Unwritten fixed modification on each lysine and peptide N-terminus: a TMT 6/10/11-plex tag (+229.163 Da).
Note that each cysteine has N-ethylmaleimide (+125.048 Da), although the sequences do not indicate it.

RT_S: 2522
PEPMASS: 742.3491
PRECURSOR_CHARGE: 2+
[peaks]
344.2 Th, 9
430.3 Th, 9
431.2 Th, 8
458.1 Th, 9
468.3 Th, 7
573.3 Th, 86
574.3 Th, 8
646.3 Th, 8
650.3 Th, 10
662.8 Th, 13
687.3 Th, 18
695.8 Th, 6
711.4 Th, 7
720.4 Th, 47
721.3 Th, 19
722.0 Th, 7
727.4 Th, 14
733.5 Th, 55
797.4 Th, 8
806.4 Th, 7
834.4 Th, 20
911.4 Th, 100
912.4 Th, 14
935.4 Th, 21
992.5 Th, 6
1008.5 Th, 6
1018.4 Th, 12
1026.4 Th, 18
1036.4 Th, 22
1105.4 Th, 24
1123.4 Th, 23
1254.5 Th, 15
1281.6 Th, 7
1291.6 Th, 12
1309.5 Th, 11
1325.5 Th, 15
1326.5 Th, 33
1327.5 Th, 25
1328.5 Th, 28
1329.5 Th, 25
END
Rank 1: CDNFTTSWR
Probability correct: 99%
Modifications: only the fixed ones
Chemical formula: C62[13C]4H95N16[15N]O20S
Backbone bonds with an ion: 8 of 8
Organism: Mus musculus
Residues the ladder does not order: none
Fragment annotation:
y2-17 344.2
a1 or y3-18 430.3
b1 458.1
b2 573.3
b2 13C 574.3
y5 650.3
b3 687.3
p-18^2+ 733.5
y6 797.4
a4 806.4
b4 834.4
y7 911.4
y7 13C 912.4
b5 935.4
b6-18 1018.4
y8 1026.4
b6 1036.4
b7-18 1105.4
b7 1123.4
a8 1281.6
b8-18 1291.6
b8 1309.5

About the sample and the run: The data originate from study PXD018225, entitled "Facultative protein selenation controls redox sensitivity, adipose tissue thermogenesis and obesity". Sample origin: Mus musculus. Proteolysis: trypsin. MS/MS on LTQ Orbitrap Velos, fragmentation by CID. Fragment tolerance: 0.5 m/z.